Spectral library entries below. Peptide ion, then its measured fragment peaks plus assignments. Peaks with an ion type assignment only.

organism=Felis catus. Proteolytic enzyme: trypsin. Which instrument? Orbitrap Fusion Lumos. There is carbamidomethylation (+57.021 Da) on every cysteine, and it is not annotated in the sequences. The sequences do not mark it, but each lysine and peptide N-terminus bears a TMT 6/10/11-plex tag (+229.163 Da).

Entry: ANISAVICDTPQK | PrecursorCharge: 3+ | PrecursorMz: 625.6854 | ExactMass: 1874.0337
MZ	I(rel)	ion
133.042	7	C(cam) immonium
230.169	12	intact tag
276.064	13	internal CD
292.683	8	y_3-NH3(2+)
301.196	34	y_3(2+)
376.274	33	y_1
377.111	10	internal CDT
389.147	6	internal ICD
415.249	11	b_2
487.307	7	y_2-NH3
500.337	5	a_3
504.332	24	y_2
528.332	18	b_3
597.354	11	b_4-H2O
601.385	100	y_3
615.364	22	b_4
658.406	13	a_5
668.390	10	b_5-H2O
686.401	93	b_5
702.432	15	y_4
785.469	94	b_6
799.448	7	y_5-H2O
817.458	16	y_5
898.553	30	b_7
959.475	5	y_6-H2O
977.489	13	y_6
1090.568	5	y_7
1173.609	10	b_9
Probability: 0.99

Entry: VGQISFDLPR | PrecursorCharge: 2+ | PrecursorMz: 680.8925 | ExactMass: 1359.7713
MZ	I(rel)	ion
120.080	13	F immonium
175.118	26	y_1
230.168	59	intact tag
255.143	20	y_2-NH3
272.170	13	y_2
301.241	24	a_1
329.237	22	b_1
385.253	77	y_3
486.320	9	a_3
514.315	18	b_3
627.399	16	b_4
671.882	12	prec-H2O(2+)
714.427	10	b_5
976.520	100	b_7
1032.536	22	y_9
1089.603	15	b_8
Probability: 0.99